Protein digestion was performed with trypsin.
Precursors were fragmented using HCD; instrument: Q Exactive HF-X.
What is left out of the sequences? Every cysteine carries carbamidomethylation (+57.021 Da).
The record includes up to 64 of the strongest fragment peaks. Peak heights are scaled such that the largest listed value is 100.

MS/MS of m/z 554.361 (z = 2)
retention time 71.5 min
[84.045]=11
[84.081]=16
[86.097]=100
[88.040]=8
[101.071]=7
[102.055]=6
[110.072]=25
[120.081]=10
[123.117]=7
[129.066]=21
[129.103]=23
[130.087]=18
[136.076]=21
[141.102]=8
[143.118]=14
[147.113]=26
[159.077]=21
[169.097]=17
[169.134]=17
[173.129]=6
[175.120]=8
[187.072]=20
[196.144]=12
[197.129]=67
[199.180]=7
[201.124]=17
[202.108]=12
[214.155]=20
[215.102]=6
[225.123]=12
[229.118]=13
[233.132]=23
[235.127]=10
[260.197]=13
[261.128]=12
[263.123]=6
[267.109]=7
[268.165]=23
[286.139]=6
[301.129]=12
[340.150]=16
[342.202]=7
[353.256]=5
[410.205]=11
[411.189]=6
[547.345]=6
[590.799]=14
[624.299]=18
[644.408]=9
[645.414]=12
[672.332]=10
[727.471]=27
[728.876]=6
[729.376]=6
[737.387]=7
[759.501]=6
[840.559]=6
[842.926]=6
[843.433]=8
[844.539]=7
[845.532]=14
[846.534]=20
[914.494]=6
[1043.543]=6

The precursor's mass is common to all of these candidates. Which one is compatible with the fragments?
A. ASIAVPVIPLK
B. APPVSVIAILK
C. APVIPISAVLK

Answer C: APVIPISAVLK. Matched b and y ion counts: 3 for A, 3 for B and 6 for C.

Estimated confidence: 0.99
Peak identities:
147.113 y1
260.197 y2
727.471 y7
840.559 y8
169.097 b2
268.165 b3
129.103 y1-H2O
130.087 y1-NH3
141.102 a2
84.081 immonium K-NH3
86.097 immonium L/I